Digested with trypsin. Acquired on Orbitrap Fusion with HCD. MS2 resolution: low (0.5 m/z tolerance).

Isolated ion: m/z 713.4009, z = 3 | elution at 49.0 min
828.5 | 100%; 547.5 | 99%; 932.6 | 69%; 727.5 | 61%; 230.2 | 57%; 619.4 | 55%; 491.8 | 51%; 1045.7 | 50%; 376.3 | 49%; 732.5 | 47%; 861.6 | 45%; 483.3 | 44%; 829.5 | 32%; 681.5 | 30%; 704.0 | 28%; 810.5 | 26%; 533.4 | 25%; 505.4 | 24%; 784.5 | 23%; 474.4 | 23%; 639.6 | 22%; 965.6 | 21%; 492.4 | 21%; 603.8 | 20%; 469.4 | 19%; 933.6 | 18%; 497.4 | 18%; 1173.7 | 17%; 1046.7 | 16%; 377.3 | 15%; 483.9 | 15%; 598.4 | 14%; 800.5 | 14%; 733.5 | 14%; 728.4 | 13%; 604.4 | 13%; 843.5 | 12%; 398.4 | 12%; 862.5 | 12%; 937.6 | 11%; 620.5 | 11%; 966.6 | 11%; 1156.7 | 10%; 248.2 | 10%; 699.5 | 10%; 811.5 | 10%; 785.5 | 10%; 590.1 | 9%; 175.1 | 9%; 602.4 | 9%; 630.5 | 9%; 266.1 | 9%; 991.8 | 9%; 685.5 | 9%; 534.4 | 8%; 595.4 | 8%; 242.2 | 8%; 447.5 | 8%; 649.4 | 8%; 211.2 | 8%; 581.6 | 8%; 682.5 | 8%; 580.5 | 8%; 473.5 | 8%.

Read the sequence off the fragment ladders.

For precursor m/z 713.4009 and charge 3+: neutral mass 2137.181 Da.

y series, read from the C-terminus, starting from water plus a proton (19.018):
y1 376.3: +357.3 = K(+229.16)
y2 505.4: +129.1 = E
y3 619.4: +114.0 = N
y4 732.5: +113.1 = L/I
y5 861.6: +129.1 = E
y6 932.6: +71.0 = A
y7 1045.7: +113.1 = L/I
y8 1173.7: +128.0 = Q
Between the last y ion and the whole peptide (MH+): 964.5 = a gap of unknown composition

b ladder from the N-terminus, baseline proton = 1.007:
b2 398.4: +397.4 = a mass that would fit A + P, after taking off the terminal +229.16
b3 497.4: +99.0 = V
b4 598.4: +101.0 = T
b5 727.5: +129.1 = E
b6 828.5: +101.0 = T
b7 965.6: +137.1 = H

Putting the steps together: [397.4 Da]VTETHQLAELNEK[+229.1629]. This is not a full sequence. L is written for L/I.

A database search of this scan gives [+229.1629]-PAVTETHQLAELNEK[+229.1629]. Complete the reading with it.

Gap 397.4 -> [+229.1629]-PA (397.253)
The peptide's calculated mass is 2137.178 Da.

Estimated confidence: 0.99
Peak labels: 828.5 -> b6, 547.5 -> b8²⁺, 932.6 -> y6, 727.5 -> b5, 619.4 -> y3, 1045.7 -> y7, 376.3 -> y1, 732.5 -> y4, 861.6 -> y5, 483.3 -> b7²⁺, 829.5 -> b6+i, 704.0 -> b11²⁺, 810.5 -> b6-H2O, 505.4 -> y2, 474.4 -> b7-H2O²⁺, 639.6 -> b10²⁺, 965.6 -> b7, 603.8 -> b9²⁺, 469.4 -> a3, 933.6 -> y6+i, 497.4 -> b3, 1173.7 -> y8, 1046.7 -> y7+i, 377.3 -> y1+i, 598.4 -> b4, 800.5 -> a6, 733.5 -> y4+i, 728.4 -> b5+i, 843.5 -> y5-H2O, 398.4 -> b2, 862.5 -> y5+i, 620.5 -> y3+i, 966.6 -> b7+i, 1156.7 -> y8-NH3, 699.5 -> a5, 811.5 -> b6-H2O+i, 602.4 -> y3-NH3, 630.5 -> b10-H2O²⁺, 580.5 -> b4-H2O